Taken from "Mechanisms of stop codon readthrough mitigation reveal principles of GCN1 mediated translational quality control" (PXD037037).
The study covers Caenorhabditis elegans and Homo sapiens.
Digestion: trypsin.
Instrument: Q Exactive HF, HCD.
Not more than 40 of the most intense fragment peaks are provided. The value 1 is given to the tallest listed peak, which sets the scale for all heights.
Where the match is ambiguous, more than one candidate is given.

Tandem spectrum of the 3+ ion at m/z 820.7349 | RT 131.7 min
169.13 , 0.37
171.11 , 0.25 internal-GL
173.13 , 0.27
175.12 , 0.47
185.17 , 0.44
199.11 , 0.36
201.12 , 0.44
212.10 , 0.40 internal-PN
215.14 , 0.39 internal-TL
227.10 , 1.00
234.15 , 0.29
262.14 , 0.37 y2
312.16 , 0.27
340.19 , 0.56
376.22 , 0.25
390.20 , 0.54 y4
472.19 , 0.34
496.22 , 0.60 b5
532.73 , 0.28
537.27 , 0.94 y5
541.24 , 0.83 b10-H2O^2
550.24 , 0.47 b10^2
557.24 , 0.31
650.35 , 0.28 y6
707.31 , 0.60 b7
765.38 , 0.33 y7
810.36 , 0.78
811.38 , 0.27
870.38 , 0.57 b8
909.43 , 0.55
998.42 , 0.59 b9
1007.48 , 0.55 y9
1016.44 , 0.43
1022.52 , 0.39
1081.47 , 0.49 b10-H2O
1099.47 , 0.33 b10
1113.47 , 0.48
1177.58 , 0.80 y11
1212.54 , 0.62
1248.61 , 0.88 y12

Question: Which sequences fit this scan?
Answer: AATHDPNYQTLAGLNQDIFGADK, 0.99

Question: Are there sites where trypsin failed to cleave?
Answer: Missed cleavages: none.